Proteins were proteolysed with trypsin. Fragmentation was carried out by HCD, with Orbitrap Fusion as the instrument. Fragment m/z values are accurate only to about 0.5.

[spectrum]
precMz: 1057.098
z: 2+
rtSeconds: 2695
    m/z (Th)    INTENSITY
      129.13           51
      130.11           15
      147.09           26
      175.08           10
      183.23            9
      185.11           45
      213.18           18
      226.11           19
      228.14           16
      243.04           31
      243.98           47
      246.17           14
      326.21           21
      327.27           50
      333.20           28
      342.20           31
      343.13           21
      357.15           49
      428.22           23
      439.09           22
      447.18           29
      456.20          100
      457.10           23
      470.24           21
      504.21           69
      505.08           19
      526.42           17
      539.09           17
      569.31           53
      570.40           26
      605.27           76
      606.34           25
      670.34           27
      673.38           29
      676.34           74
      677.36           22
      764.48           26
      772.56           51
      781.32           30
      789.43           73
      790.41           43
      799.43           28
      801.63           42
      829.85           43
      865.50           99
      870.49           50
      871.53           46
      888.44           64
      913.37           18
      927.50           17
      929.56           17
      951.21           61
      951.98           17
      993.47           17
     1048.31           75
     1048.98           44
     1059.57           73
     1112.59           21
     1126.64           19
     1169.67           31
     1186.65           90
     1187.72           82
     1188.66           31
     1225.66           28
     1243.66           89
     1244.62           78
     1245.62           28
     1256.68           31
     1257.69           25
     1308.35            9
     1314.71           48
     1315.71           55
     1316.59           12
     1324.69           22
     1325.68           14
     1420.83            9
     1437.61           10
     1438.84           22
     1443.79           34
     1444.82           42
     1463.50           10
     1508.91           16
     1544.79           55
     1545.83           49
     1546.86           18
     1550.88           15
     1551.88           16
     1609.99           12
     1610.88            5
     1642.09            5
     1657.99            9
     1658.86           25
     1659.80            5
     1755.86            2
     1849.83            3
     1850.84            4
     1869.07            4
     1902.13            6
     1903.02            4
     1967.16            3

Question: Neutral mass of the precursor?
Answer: The value is 2112.181 Da, the product of (m/z − 1.00728) and 2.

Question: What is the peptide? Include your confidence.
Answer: VINELTEKQGIVLATGGGSVK
Certainty: 99%

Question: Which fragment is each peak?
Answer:
147.09  y1
246.17  y2
333.20  y3
447.18  y5
504.21  y6
605.27  y7
676.34  y8
789.43  y9
888.44  y10
1186.65  y13
1314.71  y14
1443.79  y15
1544.79  y16
1657.99  y17
951.21  y19++
213.18  b2
327.27  b3
456.20  b4
569.31  b5
670.34  b6
799.43  b7
927.50  b8
1112.59  b10
1225.66  b11
1324.69  b12
1508.91  b14
1609.99  b15
1967.16  b20
129.13  y1-H2O
228.14  y2-H2O
439.09  b4-NH3
781.32  b7-H2O
1420.83  b13-NH3
1849.83  b19-H2O
1850.84  b19-NH3
185.11  a2
428.22  a4
1048.31  parent-H2O++
457.10  b4 iso1
505.08  y6 iso1
570.40  b5 iso1
606.34  y7 iso1
677.36  y8 iso1
790.41  y9 iso1
1187.72  y13 iso1
1325.68  b12 iso1
1545.83  y16 iso1
1610.88  b15 iso1

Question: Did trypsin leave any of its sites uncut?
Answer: Cleavage was missed after K8, for a total of 1.

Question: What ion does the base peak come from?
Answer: Ion b4 is the peak at m/z 456.20: the first 4 residues (VINE), charge 1+.